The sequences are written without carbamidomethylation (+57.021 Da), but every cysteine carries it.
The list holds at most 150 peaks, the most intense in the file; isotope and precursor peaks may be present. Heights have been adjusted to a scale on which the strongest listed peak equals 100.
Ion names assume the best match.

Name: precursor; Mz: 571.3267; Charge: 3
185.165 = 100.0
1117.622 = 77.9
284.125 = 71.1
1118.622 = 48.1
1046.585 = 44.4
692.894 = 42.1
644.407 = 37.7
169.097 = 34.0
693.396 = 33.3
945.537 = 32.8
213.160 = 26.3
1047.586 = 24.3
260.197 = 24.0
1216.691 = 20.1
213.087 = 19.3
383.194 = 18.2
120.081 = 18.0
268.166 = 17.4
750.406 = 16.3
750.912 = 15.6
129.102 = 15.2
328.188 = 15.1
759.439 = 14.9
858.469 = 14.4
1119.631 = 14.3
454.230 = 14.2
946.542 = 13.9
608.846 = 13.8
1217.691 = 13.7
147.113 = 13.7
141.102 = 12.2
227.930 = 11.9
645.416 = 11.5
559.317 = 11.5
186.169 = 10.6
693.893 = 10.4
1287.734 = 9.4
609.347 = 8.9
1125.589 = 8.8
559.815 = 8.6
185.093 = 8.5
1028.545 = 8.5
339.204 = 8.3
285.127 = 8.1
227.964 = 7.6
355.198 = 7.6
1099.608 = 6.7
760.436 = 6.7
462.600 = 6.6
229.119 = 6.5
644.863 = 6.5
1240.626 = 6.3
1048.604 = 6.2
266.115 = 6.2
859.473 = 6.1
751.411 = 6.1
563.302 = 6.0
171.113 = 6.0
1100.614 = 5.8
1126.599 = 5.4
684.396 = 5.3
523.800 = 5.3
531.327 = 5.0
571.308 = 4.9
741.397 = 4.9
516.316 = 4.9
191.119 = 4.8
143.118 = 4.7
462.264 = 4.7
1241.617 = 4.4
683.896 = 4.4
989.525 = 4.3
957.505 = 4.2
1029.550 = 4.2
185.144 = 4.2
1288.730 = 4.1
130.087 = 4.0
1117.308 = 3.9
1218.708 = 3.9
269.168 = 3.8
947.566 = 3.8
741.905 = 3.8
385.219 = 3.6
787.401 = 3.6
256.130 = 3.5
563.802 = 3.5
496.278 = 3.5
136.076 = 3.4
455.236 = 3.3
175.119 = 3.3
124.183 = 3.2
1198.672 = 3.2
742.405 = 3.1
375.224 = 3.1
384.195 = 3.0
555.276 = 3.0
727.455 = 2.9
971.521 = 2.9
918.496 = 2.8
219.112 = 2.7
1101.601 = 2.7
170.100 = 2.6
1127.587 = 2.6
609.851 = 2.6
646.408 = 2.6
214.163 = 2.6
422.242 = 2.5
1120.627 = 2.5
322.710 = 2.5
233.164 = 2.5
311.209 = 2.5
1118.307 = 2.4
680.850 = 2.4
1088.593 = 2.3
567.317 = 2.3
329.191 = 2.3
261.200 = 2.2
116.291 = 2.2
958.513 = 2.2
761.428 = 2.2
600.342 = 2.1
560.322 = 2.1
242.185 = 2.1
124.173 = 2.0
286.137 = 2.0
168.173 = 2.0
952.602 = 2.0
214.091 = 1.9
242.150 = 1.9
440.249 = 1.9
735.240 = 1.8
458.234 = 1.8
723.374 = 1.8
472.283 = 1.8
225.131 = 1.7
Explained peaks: 147.11 y1, 260.20 y2, 375.22 y3, 531.33 y4, 644.41 y5, 322.71 y5(2+), 759.44 y6, 945.54 y8, 1046.59 y9, 523.80 y9(2+), 1117.62 y10, 559.32 y10(2+), 1216.69 y11, 608.85 y11(2+), 1287.73 y12, 692.89 y13(2+), 462.26 y13(3+), 750.41 y14(2+), 213.16 b2, 328.19 b3, 496.28 b5, 129.10 y1-H2O, 130.09 y1-NH3, 242.19 y2-H2O, 1099.61 y10-H2O, 1198.67 y11-H2O, 600.34 y11-NH3(2+), 683.90 y13-H2O(2+), 741.40 y14-H2O(2+), 185.17 a2, 141.10 internal PA-CO, 143.12 internal AV-CO, 169.10 internal PA, 171.11 internal AV, 185.09 internal DP-CO, 213.09 internal DP, 229.12 internal ID, 242.15 internal AVA, 268.17 internal PAV, 284.13 internal DPA, 339.20 internal PAVA, 383.19 internal DPAV, 385.22 internal DLR, 440.25 internal PAVAT, 170.10 internal PA 13C, 186.17 a2 13C, 214.09 internal DP 13C, 214.16 b2 13C, 261.20 y2 13C, 269.17 internal PAV 13C, 285.13 internal DPA 13C, 329.19 b3 13C, 384.20 internal DPAV 13C, 462.60 y13(3+) 13C, 559.82 y10(2+) 13C, 609.35 y11(2+) 13C, 609.85 y11(2+) 13C2, 645.42 y5 13C, 684.40 y13-H2O(2+) 13C, 693.40 y13(2+) 13C, 693.89 y13(2+) 13C2, 741.91 y14-H2O(2+) 13C, 742.41 y14-H2O(2+) 13C2, 750.91 y14(2+) 13C, 751.41 y14(2+) 13C2, 760.44 y6 13C, 946.54 y8 13C, 1047.59 y9 13C, 1100.61 y10-H2O 13C, 1118.62 y10 13C, 1119.63 y10 13C2, 1120.63 y10 13C3, 1217.69 y11 13C, 1288.73 y12 13C
Sequence: VIDPAVATSVDLRDIK (near certain, 99%)
Modified residues: none
Molecular formula: C75H130N20O25
Calculated mass: 1710.9516 Da
Error: +3.9 ppm
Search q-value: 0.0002
Precursor neutral mass: 1710.958 Da

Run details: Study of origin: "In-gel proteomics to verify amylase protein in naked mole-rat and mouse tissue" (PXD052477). The study's record names Mus musculus and Heterocephalus glaber. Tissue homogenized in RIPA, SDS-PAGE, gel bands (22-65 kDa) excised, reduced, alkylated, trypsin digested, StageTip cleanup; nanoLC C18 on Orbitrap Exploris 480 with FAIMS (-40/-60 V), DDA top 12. Sample details: extract: in-gel tryptic digest. Protein cleavage by trypsin. MS instrument: Orbitrap Exploris 480 | fragmentation: HCD.